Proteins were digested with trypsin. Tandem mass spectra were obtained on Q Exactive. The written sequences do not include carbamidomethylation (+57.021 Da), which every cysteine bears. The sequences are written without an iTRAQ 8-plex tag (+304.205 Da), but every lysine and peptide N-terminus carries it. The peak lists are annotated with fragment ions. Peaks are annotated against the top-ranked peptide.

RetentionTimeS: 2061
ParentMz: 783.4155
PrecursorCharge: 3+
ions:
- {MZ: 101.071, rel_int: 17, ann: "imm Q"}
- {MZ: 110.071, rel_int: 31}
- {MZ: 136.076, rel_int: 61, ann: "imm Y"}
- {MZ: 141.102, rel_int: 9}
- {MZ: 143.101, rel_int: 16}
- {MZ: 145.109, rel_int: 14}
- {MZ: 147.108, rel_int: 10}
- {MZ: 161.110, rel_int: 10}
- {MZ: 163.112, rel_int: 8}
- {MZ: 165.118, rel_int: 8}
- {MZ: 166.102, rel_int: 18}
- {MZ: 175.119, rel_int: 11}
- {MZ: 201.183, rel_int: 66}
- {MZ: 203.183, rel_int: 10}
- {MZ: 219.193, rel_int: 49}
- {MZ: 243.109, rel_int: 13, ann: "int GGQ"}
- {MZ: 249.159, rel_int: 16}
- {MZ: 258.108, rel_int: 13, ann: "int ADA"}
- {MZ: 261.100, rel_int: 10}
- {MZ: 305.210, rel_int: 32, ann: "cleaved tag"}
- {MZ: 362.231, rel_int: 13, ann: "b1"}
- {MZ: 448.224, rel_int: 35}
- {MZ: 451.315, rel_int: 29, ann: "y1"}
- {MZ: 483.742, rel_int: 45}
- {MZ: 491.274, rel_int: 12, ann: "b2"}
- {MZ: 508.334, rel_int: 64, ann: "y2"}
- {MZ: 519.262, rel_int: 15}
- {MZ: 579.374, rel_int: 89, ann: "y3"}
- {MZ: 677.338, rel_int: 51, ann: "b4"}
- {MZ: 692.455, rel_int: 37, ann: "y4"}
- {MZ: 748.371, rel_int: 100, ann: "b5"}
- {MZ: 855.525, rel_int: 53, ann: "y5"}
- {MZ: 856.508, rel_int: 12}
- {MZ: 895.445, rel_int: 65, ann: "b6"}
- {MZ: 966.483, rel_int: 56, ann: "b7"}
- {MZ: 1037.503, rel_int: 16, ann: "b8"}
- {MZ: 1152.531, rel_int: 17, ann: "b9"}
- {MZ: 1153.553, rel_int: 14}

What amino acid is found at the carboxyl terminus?
K, that is, lysine.

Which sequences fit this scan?
GEADAFAADGGQVYIAGK (almost certain, 99%)

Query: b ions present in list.
b1, b2, b4, b5, b6, b7, b8 and b9.

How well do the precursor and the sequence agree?
The theoretical m/z is 783.4163, which gives an error of -1.0 ppm.

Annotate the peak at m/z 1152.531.
m/z 1152.531 is labelled b9, which refers to the first 9 residues (GEADAFAAD), charge 1+.